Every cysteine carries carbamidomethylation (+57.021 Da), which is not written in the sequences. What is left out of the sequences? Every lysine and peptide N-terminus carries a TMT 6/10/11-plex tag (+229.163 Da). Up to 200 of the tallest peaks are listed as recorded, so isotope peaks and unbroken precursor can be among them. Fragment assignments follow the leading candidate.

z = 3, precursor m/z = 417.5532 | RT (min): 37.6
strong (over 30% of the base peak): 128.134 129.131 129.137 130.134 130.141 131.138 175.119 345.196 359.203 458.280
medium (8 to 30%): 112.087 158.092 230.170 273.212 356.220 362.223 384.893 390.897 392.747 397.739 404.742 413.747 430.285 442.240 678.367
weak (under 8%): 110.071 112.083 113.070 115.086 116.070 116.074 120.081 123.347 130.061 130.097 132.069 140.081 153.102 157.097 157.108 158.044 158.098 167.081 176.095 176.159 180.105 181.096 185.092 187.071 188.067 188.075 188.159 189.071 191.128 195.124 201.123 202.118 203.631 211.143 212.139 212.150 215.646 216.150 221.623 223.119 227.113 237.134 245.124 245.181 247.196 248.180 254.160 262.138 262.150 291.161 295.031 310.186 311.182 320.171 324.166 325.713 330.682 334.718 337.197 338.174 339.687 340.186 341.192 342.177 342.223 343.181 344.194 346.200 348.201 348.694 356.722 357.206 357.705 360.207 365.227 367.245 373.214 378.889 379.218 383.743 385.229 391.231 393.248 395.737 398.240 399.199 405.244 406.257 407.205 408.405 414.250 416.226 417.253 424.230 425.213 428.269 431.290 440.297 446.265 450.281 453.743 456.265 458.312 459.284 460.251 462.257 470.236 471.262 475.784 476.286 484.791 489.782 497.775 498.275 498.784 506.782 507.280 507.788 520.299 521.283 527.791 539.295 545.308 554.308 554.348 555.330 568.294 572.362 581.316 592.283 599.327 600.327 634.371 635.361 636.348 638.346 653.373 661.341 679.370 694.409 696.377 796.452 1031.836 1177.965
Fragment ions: b1+ 345.196; b2+ 458.280; y3+ 359.203; y1+ 175.119; tag reporter 131.138; tag reporter 130.141; tag reporter 129.137; tag reporter 128.134; tag reporter 129.131; tag reporter 130.134; a2+ 430.285; y7-H3PO4++ 404.742; precursor-H3PO4+++ 384.893; b5-H3PO4++ 397.739; imm R-NH3 112.087; tag ion 230.170; y4-H3PO4+ 442.240; y1-NH3+ 158.092; b4++ 356.220; y2+ 262.150; y3-H2O+ 341.192; y3-NH3+ 342.177; y2-NH3+ 245.124; precursor-H3PO4+++ isotope 385.229; y7-H3PO4++ isotope 405.244; int PR 254.160; b1+ isotope 346.200; y6-H3PO4++ 348.201; b2+ isotope 459.284; int PS 185.092; y3+ isotope 360.207; b4-NH3+ 694.409; y3++ 180.105; int PS-CO 157.097; b3+ 555.330; b4++ isotope 356.722; b7-H3PO4++ 489.782; b6-H3PO4++ 446.265; b5-H3PO4++ isotope 398.240; int IPR 367.245; y1-H2O+ 157.108; y4-H3PO4++ 221.623; a2+ isotope 431.290; int IP 211.143; int PS-H2O 167.081
Leading candidate: DIPRT(+79.97)PSR [near certain, 99%]
PTMs: phosphorylation on T5; Formula: C47[13C]4H89N15[15N]O18P; Theoretical neutral mass: 1249.6383 Da; Precursor error: -0.4 ppm; Explained intensity: 61%; Neutral mass: 1249.638 Da; Order taken from the database: none

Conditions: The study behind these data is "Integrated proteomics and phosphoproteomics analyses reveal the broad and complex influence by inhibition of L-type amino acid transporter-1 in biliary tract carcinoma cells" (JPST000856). Taxonomy: Homo sapiens. Four biliary tract cancer cell lines were treated with the LAT1-specific inhibitor JPH203 to examine changes in protein expression and phosphorylation signalling. Treated and control samples of each cell line were labelled with tandem mass tags and analysed as whole proteome and as IMAC-enriched phosphoproteome, each labelled set split into several fractions. The sample: strain: KKU-213; material: biliary tract cancer cells; extract: IMAC phosphopeptide enrichment. The protease here was trypsin. The mass spectrometer used for acquisition was Q Exactive.